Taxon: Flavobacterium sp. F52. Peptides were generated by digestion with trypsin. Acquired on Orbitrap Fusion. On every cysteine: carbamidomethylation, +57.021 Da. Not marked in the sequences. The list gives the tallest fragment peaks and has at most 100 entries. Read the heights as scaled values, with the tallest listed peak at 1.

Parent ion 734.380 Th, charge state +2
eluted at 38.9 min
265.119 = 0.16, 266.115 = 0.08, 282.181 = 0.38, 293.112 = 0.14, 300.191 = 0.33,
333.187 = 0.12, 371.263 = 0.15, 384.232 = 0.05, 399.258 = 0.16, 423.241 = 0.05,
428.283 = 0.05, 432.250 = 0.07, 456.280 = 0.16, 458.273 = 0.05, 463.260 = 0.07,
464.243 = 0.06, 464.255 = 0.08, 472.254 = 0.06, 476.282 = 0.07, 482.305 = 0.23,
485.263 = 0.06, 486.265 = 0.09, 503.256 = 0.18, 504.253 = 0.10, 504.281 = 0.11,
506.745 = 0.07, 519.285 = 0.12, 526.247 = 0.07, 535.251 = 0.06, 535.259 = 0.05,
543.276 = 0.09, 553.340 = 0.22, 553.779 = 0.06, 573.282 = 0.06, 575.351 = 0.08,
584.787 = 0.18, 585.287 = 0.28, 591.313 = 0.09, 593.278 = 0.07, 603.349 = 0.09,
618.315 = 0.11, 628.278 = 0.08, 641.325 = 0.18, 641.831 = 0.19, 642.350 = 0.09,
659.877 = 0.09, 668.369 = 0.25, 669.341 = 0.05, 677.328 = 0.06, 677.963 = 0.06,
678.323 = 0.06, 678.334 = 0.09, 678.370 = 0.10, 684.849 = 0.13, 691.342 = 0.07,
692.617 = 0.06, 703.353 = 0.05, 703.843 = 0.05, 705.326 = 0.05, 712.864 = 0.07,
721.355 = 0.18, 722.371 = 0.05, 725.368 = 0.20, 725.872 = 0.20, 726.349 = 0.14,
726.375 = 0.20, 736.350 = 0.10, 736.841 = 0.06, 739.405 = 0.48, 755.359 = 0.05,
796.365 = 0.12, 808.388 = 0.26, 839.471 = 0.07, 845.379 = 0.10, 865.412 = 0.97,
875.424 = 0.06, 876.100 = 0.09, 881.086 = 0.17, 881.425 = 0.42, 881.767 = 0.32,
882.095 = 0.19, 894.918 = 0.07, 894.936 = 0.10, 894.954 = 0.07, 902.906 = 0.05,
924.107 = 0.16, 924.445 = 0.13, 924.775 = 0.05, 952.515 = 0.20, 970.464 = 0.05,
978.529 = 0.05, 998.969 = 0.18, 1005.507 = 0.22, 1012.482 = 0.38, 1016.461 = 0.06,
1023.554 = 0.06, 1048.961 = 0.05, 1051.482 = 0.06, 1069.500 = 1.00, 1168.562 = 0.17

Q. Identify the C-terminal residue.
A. That is arginine (R).

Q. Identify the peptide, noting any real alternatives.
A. VSLVGFGSWSVSSR - very high, 99%

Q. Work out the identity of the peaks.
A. y6 at 721.355 | y7 at 808.388 | y8 at 865.412 | y9 at 1012.482 | y9++ at 506.745 | y10 at 1069.500 | y10++ at 535.259 | y11 at 1168.562 | y11++ at 584.787 | y12++ at 641.325 | y13++ at 684.849 | b3 at 300.191 | b4 at 399.258 | b5 at 456.280 | b6 at 603.349 | y6-H2O at 703.353 | y10-H2O at 1051.482 | y10-H2O++ at 526.247 | b3-H2O at 282.181 | b7-H2O at 642.350 | a4 at 371.263 | a5 at 428.283 | a6 at 575.351 | parent-H2O++ at 725.368 | parent-NH3++ at 725.872 | y12++ isotope at 641.831 | parent-NH3++ isotope at 726.375